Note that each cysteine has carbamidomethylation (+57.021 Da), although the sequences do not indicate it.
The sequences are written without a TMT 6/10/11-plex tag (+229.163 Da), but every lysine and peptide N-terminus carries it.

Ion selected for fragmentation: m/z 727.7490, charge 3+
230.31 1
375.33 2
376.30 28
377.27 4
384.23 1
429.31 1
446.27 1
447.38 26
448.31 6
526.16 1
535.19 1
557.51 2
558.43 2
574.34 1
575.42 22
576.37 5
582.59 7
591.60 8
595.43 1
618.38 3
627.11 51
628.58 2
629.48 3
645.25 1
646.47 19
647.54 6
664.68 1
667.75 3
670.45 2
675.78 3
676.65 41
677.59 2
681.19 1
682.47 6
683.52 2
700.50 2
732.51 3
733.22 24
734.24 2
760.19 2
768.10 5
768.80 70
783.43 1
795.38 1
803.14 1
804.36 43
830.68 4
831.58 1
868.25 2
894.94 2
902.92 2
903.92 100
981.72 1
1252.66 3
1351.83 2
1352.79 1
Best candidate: FFASPSDSLAVLAAQAK
How sure: 99%
Lower-ranked matches: none
Modified residues: only the fixed ones
Theoretical neutral mass: 2180.2247 Da
Precursor error: +0.2 ppm
Protein match: phosphoglucomutase (alpha-D-glucose-1,6-bisphosphate-dependent) (PECAL_1P33790, A0A8J2WYJ8)
Protein's organism: Pelagomonas calceolata
Order taken from the database: F1-A3, P5-L9
Peak identities: {"b16^2": 903.92, "b13^2": 768.80, "b10^2": 627.11, "b14^2": 804.36, "b11^2": 676.65, "y1": 376.30, "y2": 447.38, "b12^2": 733.22, "y3": 575.42, "y4": 646.47, "b9^2": 591.60, "b9-H2O^2": 582.59, "y4+i": 647.54, "y2+i": 448.31, "b4": 682.47, "y3+i": 576.37, "y6": 830.68, "y4-NH3": 629.48, "b10": 1252.66, "b11": 1351.83, "y3-NH3": 558.43, "b4+i": 683.52, "b15^2": 868.25, "y4-H2O": 628.58, "b11+i": 1352.79, "b3": 595.43, "y6+i": 831.58}

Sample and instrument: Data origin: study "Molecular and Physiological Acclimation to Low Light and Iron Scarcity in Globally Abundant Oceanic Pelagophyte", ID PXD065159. Biological source: Pelagomonas calceolata. Digestion was done with trypsin. The instrument in this experiment was LTQ Orbitrap Velos; ions were fragmented by CID. Fragment tolerance: 0.5 m/z.